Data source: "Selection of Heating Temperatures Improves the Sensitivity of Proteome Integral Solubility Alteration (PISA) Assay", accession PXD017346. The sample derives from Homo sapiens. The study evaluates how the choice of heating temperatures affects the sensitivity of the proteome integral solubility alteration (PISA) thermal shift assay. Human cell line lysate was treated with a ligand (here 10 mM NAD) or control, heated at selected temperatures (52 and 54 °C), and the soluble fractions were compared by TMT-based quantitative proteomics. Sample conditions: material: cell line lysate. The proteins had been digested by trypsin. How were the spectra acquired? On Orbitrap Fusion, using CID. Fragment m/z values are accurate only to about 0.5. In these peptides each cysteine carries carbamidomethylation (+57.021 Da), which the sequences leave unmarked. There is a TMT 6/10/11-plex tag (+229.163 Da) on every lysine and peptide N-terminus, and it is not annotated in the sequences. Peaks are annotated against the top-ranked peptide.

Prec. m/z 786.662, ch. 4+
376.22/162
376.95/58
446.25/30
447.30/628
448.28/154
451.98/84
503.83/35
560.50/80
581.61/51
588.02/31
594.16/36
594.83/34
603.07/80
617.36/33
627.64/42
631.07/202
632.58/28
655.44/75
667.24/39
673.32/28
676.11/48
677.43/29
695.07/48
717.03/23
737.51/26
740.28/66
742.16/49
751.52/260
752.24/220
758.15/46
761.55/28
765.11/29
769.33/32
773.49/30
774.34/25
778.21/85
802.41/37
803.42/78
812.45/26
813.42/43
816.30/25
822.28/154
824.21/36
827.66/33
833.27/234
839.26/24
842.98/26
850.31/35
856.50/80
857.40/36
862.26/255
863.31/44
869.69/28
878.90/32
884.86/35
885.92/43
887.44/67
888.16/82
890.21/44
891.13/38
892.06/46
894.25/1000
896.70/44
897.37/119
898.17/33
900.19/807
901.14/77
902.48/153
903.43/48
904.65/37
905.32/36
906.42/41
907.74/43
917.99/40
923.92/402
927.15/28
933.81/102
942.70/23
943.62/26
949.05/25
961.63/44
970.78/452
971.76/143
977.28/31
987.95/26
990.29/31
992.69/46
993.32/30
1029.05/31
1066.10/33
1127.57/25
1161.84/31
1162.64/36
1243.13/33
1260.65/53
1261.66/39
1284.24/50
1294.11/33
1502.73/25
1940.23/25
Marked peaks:
mz,ion
376.22,y1
447.30,y2
560.50,y3
603.07,y9++
822.28,y12++
942.70,y14++
803.42,b5
902.48,b6
451.98,b6++
1260.65,b10
631.07,b10++
751.52,b12++
833.27,b13++
897.37,b14++
970.78,b15++
888.16,b14-H2O++
933.81,y14-H2O++ or y14-NH3++
448.28,y2 isotope
903.43,b6 isotope
1261.66,b10 isotope
Candidates, best first:
1. LMSELVSN[Deamidated]GVQIYQFPTDDDTIAK	0.90
Explained intensity: 36% | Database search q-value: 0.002 | Precursor neutral mass: 3142.619 Da | Stretches of unproven order: L1-L5, S7-V10, Q11-I12, P16-T21